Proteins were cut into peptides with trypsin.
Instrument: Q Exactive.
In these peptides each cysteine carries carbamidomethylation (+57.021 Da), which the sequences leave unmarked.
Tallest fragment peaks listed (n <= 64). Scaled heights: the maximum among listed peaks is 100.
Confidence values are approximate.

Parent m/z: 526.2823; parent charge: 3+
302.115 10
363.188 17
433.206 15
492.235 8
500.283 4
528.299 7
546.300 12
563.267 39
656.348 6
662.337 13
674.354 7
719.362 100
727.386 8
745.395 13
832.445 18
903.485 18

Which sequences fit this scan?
{"TSMLLQALGVAESEK": "99%"}

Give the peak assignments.
302.115,b3-18
363.188,y3
433.206,b4
492.235,y4
546.300,b5
563.267,y5
656.348,b6-18
662.337,y6
674.354,b6
719.362,y7
727.386,b7-18
745.395,b7
832.445,y8
903.485,y9

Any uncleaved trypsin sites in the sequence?
No site was missed.

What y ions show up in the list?
y3, y4, y5, y6, y7, y8 and y9.

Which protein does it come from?
Rubisco accumulation factor 1.2, chloroplastic (RAF1.2, Q9SR19), residues 241 to 255 (shared; other genes: 1).

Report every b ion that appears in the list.
b4, b5, b6 and b7.